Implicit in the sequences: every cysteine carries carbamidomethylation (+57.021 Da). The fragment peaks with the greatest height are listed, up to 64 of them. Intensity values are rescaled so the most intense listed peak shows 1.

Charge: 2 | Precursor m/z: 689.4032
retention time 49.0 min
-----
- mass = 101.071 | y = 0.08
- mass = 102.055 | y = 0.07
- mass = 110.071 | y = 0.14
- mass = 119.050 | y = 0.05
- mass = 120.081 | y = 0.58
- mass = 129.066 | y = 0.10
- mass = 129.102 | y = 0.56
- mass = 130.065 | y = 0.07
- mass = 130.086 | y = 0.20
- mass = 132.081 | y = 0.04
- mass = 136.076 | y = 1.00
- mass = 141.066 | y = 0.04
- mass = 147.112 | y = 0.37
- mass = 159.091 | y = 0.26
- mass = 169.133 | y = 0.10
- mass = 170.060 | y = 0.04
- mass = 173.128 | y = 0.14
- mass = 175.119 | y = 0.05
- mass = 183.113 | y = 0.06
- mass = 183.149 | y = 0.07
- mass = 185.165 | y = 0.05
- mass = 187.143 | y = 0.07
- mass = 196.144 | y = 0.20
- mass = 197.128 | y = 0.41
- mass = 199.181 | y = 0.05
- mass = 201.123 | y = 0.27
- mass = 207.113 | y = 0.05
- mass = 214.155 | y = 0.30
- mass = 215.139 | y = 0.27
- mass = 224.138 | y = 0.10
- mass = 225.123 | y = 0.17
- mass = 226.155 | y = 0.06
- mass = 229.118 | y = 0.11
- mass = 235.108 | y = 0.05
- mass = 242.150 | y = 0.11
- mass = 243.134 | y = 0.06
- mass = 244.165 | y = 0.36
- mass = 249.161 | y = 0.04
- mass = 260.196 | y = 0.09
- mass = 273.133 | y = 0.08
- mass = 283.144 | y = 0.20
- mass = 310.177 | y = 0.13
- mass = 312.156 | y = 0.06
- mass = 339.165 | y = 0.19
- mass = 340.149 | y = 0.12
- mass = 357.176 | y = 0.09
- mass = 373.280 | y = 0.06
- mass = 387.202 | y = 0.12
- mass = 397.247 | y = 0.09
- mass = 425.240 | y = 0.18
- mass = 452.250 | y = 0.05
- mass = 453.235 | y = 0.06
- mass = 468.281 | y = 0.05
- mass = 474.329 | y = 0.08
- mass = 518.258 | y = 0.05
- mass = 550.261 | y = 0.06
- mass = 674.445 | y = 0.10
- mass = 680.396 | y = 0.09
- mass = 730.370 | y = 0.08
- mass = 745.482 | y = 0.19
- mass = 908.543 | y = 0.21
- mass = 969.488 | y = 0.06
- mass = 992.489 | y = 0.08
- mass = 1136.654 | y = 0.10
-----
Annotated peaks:
147.112 y1
260.196 y2
373.280 y3
474.329 y4
674.445 y6
745.482 y7
908.543 y8
1136.654 y10
242.150 b2
357.176 b3
129.102 y1-H2O
130.086 y1-NH3
224.138 b2-H2O
225.123 b2-NH3
339.165 b3-H2O
340.149 b3-NH3
452.250 b4-H2O
453.235 b4-NH3
101.071 a1
214.155 a2
680.396 p-H2O++
136.076 Y immonium
Best match: QLDIYASLTLIK
How sure: very strong
Mods: none | Calculated mass: 1376.7915 Da | Mass error: +0.2 ppm | Neutral mass: 1376.792 Da

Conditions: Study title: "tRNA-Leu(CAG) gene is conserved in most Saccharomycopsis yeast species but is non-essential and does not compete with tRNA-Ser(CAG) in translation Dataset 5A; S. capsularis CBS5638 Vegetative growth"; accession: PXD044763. Biological source: Saccharomycopsis capsularis. The sample: strain: CBS5638; material: cells; time: 3 days (vegetative growth); medium: YPD agar. Digestion enzyme: trypsin. Instrument = Q Exactive; fragmentation = HCD.